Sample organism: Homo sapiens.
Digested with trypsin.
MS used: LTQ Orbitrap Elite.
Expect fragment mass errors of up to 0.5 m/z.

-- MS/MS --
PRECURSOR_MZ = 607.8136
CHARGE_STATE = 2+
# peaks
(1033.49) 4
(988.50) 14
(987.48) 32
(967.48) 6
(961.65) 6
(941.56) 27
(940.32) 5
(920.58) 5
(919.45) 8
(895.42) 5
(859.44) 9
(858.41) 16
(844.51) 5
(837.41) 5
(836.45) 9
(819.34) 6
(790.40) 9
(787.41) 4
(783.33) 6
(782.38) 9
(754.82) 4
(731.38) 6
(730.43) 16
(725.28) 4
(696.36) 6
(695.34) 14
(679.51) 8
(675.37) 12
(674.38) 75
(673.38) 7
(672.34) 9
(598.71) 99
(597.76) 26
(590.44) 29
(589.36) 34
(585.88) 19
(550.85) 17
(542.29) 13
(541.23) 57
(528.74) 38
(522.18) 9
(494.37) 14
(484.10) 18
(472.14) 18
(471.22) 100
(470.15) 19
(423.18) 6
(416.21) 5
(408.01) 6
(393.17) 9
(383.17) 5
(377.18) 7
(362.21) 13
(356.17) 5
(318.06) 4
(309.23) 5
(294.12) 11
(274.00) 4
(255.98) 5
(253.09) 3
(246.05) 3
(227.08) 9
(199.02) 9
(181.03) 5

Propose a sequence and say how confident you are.
ASDPGLPAEEPK[Label:2H(4)]
Confidence: almost certain, 99%
Next best: none

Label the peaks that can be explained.
246.05 [a3], 255.98 [b3-H2O], 274.00 [b3], 377.18 [y3], 471.22 [y9++], 528.74 [y10++], 541.23 [b6], 542.29 [b6 iso1], 598.71 [prec-H2O++], 674.38 [y6], 675.37 [y6 iso1], 787.41 [y7], 844.51 [y8], 941.56 [y9], 967.48 [b10]

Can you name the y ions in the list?
y3, y6, y7, y8, y9 and y10.

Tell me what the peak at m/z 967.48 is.
The ion observed at m/z 967.48 is b10. It represents the first 10 residues (ASDPGLPAEE), charge 1+.

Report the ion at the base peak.
The ion at m/z 471.22 is y9++, corresponding to the last 9 residues (PGLPAEEPK), charge 2+.

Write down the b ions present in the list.
b3, b6 and b10.